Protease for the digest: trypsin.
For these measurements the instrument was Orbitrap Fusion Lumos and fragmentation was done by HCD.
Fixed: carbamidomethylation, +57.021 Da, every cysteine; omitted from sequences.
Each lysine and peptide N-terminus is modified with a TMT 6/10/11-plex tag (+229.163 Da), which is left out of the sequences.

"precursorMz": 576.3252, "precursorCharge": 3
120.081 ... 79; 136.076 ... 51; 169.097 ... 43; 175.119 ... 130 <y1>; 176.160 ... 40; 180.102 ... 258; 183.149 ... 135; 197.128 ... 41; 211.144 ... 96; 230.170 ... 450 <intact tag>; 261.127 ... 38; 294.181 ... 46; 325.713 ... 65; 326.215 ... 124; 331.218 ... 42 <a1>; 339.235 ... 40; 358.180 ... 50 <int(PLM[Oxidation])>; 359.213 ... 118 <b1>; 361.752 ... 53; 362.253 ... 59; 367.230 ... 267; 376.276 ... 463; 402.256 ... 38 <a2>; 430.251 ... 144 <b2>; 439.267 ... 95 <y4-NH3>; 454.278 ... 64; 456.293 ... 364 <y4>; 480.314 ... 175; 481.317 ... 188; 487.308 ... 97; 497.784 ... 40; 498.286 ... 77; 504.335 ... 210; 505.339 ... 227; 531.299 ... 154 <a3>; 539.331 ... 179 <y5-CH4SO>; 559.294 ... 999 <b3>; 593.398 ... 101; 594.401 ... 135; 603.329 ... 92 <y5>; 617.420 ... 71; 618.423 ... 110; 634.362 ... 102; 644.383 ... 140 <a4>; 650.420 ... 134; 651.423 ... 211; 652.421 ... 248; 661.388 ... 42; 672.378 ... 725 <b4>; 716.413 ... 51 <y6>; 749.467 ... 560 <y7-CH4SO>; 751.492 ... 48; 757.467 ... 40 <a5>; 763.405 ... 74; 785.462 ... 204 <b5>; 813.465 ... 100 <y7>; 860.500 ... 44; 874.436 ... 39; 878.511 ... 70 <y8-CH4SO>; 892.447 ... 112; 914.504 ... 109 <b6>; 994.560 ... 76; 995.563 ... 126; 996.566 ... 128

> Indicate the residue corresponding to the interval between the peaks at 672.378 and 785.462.
The match is leucine or isoleucine (L/I): gap 113.084, residue mass 113.084.

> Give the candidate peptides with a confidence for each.
#1 EAELLEPLM[Oxidation]PAIR: 99%

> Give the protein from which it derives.
Coatomer subunit beta (COPB1, D2SW95), residues 129 to 141; the same sequence is also encoded elsewhere (other genes: 2).

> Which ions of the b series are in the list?
b1, b2, b3, b4, b5 and b6.